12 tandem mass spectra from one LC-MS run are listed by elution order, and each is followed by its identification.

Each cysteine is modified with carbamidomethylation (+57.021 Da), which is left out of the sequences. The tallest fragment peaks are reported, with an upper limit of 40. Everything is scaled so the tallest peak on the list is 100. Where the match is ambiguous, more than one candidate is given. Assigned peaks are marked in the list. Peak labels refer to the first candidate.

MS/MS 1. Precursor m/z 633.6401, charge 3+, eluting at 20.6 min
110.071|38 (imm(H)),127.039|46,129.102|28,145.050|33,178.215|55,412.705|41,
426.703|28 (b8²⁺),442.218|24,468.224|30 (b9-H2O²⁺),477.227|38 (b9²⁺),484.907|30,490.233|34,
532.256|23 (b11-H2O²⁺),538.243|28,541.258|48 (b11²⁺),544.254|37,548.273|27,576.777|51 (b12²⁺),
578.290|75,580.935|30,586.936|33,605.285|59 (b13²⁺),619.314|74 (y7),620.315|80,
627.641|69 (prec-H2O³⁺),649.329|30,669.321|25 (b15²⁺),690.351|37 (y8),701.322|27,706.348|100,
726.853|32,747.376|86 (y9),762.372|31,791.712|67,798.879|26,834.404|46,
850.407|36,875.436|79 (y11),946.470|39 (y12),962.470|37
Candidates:
* AEETRAGHTAGAGAGAGTRAS, probability 90%

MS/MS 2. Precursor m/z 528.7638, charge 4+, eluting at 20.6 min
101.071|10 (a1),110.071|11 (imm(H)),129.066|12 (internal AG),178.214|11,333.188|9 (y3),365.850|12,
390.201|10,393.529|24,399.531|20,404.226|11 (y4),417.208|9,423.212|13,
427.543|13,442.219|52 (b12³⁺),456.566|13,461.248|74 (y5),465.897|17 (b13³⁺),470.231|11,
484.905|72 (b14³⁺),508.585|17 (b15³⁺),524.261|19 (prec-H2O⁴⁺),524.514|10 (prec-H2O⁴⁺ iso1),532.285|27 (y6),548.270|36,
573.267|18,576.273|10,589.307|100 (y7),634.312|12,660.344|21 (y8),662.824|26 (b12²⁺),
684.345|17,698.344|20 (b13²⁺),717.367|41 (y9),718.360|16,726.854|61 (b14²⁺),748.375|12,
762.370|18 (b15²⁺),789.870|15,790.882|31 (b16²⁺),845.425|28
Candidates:
* QSRAEETRAGHTAGAGAGAGTR, probability 90%

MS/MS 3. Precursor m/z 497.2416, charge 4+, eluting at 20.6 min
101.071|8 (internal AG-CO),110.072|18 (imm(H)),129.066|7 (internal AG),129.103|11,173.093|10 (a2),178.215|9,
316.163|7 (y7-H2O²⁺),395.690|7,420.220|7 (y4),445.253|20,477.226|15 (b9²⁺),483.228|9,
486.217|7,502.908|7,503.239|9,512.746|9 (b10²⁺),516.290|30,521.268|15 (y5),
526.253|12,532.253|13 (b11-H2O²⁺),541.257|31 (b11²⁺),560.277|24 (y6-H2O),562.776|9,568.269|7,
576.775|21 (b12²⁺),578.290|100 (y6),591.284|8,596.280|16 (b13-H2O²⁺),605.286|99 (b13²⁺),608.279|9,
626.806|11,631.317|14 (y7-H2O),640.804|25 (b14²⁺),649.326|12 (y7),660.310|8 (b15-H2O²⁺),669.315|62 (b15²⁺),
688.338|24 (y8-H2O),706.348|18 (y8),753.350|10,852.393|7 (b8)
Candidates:
* AEETRAGHTAGAGAGAGTRASS, probability 99%

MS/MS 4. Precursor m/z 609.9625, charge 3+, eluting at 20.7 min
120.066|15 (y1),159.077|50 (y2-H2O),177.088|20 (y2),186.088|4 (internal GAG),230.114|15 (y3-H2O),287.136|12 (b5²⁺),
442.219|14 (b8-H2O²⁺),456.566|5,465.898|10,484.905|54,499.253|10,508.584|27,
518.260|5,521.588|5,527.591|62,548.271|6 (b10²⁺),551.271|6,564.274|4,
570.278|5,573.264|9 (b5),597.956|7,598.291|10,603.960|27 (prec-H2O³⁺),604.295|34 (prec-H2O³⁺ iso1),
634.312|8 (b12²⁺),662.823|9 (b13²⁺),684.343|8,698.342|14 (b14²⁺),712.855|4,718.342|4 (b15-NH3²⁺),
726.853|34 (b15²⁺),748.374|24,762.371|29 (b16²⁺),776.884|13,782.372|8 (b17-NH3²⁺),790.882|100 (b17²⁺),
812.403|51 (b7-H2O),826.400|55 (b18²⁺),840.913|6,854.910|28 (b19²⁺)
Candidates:
* SRAEETRAGHTAGAGAGAGT, probability 99%

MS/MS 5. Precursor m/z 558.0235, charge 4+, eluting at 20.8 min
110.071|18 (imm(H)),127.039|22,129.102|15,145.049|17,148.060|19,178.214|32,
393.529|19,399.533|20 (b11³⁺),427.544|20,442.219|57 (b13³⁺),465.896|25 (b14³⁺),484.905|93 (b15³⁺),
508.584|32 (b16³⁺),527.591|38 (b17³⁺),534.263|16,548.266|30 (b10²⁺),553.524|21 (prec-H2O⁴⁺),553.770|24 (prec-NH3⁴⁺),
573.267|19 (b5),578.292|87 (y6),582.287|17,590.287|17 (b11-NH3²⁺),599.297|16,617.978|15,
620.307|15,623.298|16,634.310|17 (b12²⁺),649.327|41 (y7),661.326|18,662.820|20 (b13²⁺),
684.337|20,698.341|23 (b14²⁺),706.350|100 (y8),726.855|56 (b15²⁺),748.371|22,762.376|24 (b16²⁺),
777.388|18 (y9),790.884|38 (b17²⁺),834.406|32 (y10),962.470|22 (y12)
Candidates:
* SRAEETRAGHTAGAGAGAGTRASS, probability 90%

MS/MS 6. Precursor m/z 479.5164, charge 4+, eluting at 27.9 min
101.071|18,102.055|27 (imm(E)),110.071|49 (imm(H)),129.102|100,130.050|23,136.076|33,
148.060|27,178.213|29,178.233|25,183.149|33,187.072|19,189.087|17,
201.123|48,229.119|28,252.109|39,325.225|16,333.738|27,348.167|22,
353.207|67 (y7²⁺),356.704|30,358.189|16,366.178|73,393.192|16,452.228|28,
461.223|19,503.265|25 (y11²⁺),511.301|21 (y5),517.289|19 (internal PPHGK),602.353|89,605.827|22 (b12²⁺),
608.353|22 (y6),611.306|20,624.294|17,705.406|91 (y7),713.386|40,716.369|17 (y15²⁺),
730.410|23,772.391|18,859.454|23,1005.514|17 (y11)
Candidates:
* KNLKPISEGGGEPPHGKLG, probability 90%

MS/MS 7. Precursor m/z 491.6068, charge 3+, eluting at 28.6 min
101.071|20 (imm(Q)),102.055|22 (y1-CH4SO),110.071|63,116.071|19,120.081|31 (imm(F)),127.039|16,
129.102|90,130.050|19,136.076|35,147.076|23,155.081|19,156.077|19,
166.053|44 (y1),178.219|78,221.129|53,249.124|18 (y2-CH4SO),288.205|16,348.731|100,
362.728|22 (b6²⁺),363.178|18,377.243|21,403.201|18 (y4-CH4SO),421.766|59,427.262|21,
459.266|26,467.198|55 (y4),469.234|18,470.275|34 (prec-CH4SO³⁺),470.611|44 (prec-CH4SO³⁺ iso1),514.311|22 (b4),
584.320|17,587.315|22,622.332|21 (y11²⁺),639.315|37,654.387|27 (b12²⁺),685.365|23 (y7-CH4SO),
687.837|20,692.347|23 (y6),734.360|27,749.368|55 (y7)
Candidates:
* TKRQPLGPKPGFM(+15.99), probability 99%

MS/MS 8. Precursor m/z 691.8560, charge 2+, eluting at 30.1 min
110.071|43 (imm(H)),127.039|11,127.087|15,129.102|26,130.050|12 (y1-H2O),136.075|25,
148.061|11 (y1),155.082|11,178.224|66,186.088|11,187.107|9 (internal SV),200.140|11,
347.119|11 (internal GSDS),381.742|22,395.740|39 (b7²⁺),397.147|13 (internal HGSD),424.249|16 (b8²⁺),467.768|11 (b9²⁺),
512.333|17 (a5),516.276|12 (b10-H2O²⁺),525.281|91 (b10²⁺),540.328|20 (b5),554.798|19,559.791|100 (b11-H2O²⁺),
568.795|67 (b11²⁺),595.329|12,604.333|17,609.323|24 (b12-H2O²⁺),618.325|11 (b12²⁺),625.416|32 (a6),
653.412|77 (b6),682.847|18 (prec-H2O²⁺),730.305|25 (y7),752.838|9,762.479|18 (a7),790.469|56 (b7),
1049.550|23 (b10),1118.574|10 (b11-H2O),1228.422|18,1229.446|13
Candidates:
* IGRNVIHGSDSVE, probability 99%

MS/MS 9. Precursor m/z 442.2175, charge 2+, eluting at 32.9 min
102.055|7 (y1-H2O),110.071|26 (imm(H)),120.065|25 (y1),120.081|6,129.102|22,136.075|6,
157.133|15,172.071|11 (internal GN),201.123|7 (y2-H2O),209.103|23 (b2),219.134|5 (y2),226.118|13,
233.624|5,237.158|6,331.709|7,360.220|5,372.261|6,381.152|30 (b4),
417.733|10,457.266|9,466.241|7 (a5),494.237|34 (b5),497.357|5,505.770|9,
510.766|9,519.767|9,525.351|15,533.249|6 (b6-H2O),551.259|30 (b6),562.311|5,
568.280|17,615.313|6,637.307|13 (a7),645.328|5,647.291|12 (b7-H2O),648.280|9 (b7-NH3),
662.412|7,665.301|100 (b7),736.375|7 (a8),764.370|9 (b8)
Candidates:
* HAGDLGNVT, probability 98%

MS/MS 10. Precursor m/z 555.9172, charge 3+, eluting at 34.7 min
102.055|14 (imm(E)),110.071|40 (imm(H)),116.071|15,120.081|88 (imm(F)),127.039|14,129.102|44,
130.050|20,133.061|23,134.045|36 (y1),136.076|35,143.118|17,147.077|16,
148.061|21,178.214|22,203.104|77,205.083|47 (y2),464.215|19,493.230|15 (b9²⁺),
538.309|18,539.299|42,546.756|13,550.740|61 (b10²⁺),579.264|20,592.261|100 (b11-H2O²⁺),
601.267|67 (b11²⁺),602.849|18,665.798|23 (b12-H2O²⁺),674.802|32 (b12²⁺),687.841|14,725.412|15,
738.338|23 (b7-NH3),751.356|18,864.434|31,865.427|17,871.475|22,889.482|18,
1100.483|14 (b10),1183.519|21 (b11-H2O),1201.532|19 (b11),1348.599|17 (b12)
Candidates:
* TSHRSGETEDTFIAD, probability 90%

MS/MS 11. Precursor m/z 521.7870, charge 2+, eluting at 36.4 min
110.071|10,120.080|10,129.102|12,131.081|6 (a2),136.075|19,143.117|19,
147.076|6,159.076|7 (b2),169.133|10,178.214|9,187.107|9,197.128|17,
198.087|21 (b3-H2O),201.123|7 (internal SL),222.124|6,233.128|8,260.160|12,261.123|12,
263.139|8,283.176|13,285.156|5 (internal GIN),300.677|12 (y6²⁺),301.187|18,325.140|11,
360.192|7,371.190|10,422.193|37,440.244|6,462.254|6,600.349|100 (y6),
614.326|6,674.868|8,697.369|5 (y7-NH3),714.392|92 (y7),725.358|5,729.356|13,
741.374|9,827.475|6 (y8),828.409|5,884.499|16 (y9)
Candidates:
* GTGINPARSLG, probability 90%

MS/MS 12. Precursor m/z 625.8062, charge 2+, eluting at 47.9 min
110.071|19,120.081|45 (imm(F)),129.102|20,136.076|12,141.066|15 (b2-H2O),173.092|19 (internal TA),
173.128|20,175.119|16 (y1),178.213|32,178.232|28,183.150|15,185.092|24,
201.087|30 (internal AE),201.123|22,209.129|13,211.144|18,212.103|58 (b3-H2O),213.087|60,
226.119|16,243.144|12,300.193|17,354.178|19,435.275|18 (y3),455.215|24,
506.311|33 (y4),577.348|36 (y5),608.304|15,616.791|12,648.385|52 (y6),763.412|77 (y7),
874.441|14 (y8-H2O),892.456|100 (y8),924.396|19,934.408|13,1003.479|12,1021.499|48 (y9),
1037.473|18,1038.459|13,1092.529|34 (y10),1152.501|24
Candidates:
* GTAEEDAAAFIR, probability 99%

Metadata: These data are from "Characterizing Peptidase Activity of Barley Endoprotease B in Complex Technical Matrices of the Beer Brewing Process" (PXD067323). Species in the dataset: Hordeum vulgare subsp. vulgare and Komagataella phaffii. The experiment did not involve protease digestion of the sample. Note that the data were acquired on Orbitrap Fusion Lumos with HCD fragmentation.